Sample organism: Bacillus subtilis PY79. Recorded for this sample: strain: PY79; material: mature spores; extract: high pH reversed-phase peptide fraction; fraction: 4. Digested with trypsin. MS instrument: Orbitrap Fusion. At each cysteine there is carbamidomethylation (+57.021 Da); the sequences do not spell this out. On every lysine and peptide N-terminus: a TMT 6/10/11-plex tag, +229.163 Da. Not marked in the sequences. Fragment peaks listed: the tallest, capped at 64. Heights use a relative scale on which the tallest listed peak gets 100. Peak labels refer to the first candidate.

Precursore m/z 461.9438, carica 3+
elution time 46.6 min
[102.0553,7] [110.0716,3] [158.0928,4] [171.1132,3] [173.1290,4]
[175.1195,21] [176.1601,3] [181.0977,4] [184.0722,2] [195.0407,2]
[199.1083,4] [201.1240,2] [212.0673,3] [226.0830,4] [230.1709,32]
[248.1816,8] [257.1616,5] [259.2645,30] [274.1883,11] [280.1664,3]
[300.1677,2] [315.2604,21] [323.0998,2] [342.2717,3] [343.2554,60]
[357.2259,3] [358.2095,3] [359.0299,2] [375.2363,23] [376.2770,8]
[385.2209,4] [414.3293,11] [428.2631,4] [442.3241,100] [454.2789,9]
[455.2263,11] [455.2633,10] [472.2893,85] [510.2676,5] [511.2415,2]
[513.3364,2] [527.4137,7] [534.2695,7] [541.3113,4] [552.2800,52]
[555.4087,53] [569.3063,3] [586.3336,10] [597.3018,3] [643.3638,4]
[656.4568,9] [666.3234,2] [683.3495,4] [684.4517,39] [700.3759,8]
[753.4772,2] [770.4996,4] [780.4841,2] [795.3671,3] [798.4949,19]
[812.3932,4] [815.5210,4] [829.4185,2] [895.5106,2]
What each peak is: 102.0553 (immonium E), 158.0928 (y1-NH3), 171.1132 (int. PT-CO), 173.1290 (int. TV-CO), 175.1195 (y1), 181.0977 (int. PT-H2O), 199.1083 (int. PT), 201.1240 (int. TV), 230.1709 (cleaved tag), 257.1616 (y2-NH3), 274.1883 (y2), 315.2604 (a1), 343.2554 (b1), 357.2259 (y3-H2O), 358.2095 (y3-NH3), 375.2363 (y3), 414.3293 (a2), 442.3241 (b2), 454.2789 (y4-H2O), 455.2633 (y4-NH3), 472.2893 (y4), 527.4137 (a3), 555.4087 (b3), 569.3063 (y5-NH3), 586.3336 (y5), 656.4568 (a4), 683.3495 (y6-NH3), 684.4517 (b4), 700.3759 (y6), 770.4996 (a5), 780.4841 (b5-H2O), 798.4949 (b5), 812.3932 (y7-NH3), 829.4185 (y7), 895.5106 (b6-NH3)
Proposed peptide: IVLENNPTVR
Estimated confidence: confident
Lower-ranked matches: none
PTMs: only the fixed ones
Elemental formula: C58[13C]4H107N16[15N]O18
Error: +0.8 ppm
Species: Bacillus subtilis
Observed mass: 1382.810 Da